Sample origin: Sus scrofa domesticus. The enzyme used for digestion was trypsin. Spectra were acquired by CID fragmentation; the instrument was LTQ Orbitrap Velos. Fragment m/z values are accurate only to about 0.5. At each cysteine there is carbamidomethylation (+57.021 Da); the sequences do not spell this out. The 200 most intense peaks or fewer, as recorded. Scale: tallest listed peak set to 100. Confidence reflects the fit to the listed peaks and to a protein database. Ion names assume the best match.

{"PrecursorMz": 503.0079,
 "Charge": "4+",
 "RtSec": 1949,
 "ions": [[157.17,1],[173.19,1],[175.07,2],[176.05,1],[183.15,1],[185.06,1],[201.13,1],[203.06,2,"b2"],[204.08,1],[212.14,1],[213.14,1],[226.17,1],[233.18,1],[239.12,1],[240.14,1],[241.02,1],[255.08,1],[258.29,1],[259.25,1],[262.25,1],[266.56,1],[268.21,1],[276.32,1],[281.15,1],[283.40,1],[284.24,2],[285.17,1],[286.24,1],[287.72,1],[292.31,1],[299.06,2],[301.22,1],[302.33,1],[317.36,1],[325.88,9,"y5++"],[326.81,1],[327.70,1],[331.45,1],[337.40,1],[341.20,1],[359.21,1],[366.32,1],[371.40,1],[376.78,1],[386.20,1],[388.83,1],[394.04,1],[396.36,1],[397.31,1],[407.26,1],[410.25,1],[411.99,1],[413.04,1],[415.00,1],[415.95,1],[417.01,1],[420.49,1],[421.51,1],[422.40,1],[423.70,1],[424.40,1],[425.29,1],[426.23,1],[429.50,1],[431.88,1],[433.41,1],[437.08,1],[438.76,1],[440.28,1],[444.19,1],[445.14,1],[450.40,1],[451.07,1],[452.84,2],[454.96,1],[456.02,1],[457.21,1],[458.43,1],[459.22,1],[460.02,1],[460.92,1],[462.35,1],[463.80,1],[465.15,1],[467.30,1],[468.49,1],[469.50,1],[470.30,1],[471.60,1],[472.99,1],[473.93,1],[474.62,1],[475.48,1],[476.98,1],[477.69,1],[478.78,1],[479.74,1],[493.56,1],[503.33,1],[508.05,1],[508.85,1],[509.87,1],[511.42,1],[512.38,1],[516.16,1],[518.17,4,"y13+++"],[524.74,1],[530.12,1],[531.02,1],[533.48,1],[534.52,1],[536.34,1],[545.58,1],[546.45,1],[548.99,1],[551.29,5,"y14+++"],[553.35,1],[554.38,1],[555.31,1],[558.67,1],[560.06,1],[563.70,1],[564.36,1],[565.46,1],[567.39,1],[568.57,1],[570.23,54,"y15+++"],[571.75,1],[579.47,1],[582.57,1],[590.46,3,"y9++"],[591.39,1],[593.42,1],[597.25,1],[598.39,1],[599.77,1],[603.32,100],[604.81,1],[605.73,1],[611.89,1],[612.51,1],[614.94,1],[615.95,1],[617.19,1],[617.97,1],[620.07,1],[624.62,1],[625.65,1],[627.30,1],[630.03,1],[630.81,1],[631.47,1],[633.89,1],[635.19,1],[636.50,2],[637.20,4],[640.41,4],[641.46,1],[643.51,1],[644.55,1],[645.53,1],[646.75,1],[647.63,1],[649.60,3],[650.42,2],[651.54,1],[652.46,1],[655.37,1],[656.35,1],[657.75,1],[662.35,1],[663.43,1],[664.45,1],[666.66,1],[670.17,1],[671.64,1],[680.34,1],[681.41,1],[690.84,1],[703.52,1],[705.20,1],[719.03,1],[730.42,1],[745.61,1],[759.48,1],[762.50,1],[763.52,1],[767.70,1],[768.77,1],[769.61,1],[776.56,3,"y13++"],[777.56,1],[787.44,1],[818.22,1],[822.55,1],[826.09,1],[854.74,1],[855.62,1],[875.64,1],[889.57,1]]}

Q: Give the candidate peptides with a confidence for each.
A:
  TTVGVDGSLYKTHPQYSR, high, 99%

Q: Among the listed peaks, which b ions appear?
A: b2.